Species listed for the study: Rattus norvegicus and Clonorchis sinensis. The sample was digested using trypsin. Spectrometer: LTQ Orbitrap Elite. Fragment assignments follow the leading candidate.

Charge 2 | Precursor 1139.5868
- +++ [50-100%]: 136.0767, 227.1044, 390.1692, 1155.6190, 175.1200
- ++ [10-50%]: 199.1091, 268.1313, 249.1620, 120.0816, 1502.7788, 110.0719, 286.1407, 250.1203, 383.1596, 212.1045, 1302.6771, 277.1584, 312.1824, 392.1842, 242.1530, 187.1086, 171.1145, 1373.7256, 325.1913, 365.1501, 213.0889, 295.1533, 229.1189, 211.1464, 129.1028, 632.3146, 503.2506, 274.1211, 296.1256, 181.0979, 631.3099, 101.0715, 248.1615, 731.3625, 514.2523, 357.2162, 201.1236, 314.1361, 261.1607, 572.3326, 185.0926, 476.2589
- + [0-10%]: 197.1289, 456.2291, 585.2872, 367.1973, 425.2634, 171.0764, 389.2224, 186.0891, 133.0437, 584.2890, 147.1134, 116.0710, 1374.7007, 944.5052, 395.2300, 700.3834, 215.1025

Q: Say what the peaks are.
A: 175.12: y1 | 312.18: y2 | 425.26: y3 | 572.33: y4 | 700.38: y5 | 944.51: y7 | 1155.62: y9 | 1302.68: y10 | 1373.73: y11 | 1502.78: y12 | 277.16: b2 | 392.18: b3 | 295.15: y2-17 | 249.16: a2 | 268.13: int PTS-18 | 286.14: int PTS | 296.13: int DPT-18 | 314.14: int DPT | 325.19: int PNL | 389.22: int QFI | 456.23: int PNLM | 514.25: int PTSVE | 584.29: int PNLMQ | 585.29: int PTSVEA | 731.36: int PNLMQF | 101.07: Imm-Q | 110.07: Imm-H | 120.08: Imm-F | 136.08: Imm-Y

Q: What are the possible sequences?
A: YLDPTSVEAFPNLMQFIHR
Reliability: confident, 99%

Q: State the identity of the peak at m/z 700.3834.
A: Peak at m/z 700.3834, assigned y5: the last 5 residues (QFIHR), charge 1+.

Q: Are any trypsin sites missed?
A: None were missed.